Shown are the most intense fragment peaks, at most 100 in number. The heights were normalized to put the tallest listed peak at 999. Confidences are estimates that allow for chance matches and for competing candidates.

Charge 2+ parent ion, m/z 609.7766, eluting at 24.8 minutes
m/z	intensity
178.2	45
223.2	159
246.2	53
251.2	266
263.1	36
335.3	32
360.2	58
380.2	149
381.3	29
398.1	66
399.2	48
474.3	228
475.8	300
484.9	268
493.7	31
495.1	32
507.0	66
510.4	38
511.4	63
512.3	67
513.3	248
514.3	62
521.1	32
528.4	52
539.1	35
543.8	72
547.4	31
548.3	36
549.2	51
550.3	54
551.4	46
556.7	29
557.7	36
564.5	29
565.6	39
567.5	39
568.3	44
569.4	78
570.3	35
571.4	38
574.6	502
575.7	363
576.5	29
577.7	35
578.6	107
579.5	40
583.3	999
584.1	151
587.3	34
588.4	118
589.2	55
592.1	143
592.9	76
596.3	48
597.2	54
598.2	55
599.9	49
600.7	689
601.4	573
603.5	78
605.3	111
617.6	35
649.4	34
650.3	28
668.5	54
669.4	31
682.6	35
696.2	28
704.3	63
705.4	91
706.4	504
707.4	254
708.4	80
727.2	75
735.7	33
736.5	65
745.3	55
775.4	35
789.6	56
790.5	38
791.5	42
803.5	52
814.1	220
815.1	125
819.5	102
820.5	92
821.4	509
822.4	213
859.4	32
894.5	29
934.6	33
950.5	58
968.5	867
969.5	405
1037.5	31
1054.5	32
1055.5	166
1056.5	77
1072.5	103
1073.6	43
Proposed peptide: YSFDTMNNVK, high
Modifications: none; Molecular formula: C53H79N13O18S; Calculated monoisotopic mass: 1217.5387 Da; Error: -0.0 ppm; Intensity explained: 52%; Precursor neutral mass: 1217.539 Da; Residues the ladder does not order: none
Peak assignments: 246.2 -> y2, 360.2 -> y3, 474.3 -> y4, 605.3 -> y5, 706.4 -> y6, 821.4 -> y7, 968.5 -> y8, 484.9 -> y8(2+), 1055.5 -> y9, 251.2 -> b2, 398.1 -> b3, 513.3 -> b4, 745.3 -> b6, 859.4 -> b7, 1072.5 -> b9, 588.4 -> y5-NH3, 803.5 -> y7-H2O, 950.5 -> y8-H2O, 475.8 -> y8-H2O(2+), 1037.5 -> y9-H2O, 380.2 -> b3-H2O, 596.3 -> b5-H2O, 727.2 -> b6-H2O, 1054.5 -> b9-H2O, 223.2 -> a2, 600.7 -> parent-H2O(2+), 381.3 -> b3-H2O isotope, 514.3 -> b4 isotope, 589.2 -> y5-NH3 isotope, 707.4 -> y6 isotope, 822.4 -> y7 isotope, 969.5 -> y8 isotope, 1056.5 -> y9 isotope, 1073.6 -> b9 isotope

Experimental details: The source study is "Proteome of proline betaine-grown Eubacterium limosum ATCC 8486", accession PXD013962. Taxonomy: Eubacterium limosum. Sample details: strain: ATCC 8486; material: cells; medium: defined medium with 50 mM proline betaine; treatment: growth substrate proline betaine. Digestion was done with trypsin. Mass spectrometer used: Orbitrap Fusion. MS2 resolution: low (0.5 m/z tolerance).